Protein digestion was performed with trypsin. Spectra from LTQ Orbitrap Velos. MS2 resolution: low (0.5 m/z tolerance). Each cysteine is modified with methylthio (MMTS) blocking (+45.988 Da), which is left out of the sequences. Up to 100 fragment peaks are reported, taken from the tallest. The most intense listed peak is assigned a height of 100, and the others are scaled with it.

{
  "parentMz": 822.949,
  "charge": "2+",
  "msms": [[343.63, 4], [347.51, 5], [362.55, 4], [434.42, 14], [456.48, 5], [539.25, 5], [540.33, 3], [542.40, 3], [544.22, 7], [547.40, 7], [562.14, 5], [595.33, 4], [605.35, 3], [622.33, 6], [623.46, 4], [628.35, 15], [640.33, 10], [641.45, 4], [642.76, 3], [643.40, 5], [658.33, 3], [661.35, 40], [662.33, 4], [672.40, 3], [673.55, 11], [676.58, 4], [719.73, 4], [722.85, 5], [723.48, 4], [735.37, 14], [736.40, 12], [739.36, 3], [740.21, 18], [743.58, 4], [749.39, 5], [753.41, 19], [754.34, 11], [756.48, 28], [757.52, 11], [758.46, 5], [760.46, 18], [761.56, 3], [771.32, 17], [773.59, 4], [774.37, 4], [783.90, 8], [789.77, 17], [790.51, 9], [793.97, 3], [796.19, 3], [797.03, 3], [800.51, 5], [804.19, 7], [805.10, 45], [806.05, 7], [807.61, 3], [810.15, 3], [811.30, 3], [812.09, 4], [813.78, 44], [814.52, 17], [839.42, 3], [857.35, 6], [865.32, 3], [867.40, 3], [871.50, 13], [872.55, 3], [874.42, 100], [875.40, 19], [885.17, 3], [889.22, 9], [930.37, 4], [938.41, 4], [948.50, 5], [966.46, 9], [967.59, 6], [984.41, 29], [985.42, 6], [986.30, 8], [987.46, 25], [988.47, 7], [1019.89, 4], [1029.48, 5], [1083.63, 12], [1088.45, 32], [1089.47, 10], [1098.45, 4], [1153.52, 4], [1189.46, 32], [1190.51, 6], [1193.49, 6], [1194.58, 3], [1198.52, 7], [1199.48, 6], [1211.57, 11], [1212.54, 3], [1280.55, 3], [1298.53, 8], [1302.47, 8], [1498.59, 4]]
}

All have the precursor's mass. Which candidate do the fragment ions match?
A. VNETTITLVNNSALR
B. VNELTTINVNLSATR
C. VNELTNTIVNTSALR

Option B.

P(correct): 99%
Matched peaks: b5-18 539.25, y5 547.40, b6-18 640.33, b6-18 iso1 641.45, b6 658.33, y6 661.35, y6 iso1 662.33, b7-18 753.41, y7 760.46, y7 iso1 761.56, b7 771.32, precursor-18^2+ 813.78, b8-18 867.40, y8 874.42, y8 iso1 875.40, b9-18 966.46, b9-18 iso1 967.59, b9 984.41, b9 iso1 985.42, y9 987.46, y9 iso1 988.47, y10 1088.45, y10 iso1 1089.47, b10 1098.45, y11 1189.46, y11 iso1 1190.51, b11-18 1193.49, b11 1211.57, b11 iso1 1212.54, b12-18 1280.55, b12 1298.53